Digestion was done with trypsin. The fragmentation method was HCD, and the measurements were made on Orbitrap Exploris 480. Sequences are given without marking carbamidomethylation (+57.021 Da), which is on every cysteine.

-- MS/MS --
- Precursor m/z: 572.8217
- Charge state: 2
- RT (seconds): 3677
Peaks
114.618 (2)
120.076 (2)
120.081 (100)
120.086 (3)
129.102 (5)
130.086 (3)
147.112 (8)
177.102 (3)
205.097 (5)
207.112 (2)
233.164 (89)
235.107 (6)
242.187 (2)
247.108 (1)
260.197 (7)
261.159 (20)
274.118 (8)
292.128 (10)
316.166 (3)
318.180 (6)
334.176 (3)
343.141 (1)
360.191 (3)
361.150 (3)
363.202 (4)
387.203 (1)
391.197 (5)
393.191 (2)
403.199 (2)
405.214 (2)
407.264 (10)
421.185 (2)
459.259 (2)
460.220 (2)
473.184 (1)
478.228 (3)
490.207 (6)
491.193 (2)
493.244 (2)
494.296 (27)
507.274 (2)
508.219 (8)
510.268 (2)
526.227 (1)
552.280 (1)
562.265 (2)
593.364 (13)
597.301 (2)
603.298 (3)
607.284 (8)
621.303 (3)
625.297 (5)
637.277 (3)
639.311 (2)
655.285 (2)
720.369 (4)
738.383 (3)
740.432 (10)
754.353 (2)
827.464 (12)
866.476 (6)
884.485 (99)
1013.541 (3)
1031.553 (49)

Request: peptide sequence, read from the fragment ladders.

Precursor (2+) at m/z 572.8217: neutral mass 1143.629 Da.

y series, read from the C-terminus, beginning at water plus a proton (19.018):
y1 147.112: +128.094 = K
y2 260.197: +113.085 = L/I
y3 407.264: +147.067 = F
y4 494.296: +87.032 = S
y5 593.364: +99.068 = V
y6 740.432: +147.068 = F
y7 827.464: +87.032 = S
y8 884.485: +57.021 = G
y9 1031.553: +147.068 = F
Gap between the last y ion and the whole peptide (MH+): 113.08 = L/I

b-ion series, N-terminus onward, starting at 1.007 (a proton):
b2 261.159: +260.152 = a gap consistent with F + L/I
b3 318.180: +57.021 = G
b4 405.214: +87.034 = S
b5 552.280: +147.066 = F
b7 738.383: +186.103 = a gap consistent with S + V
MH+ less water exceeds the last b ion by 388.24, corresponding to a gap, not read here

Peptide: IFGSFVSFLK | calculated mass: 1143.633 Da. The masses do not tell L from I, so that choice is not read from the ladders.

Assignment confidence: confident
What each peak is:
120.081,imm(F)
129.102,y1-H2O
130.086,y1-NH3
147.112,y1
177.102,int FG-CO
205.097,int FG
207.112,int SF-CO
233.164,a2
235.107,int SF
242.187,y2-H2O
260.197,y2
261.159,b2
274.118,int FGS-H2O
292.128,int FGS
316.166,int SFV-H2O
318.180,b3
334.176,int SFV
387.203,b4-H2O
391.197,int GSFV
405.214,b4
407.264,y3
494.296,y4
507.274,y9-H2O++
552.280,b5
593.364,y5
720.369,b7-H2O
738.383,b7
740.432,y6
827.464,y7
866.476,y8-H2O
884.485,y8
1013.541,y9-H2O
1031.553,y9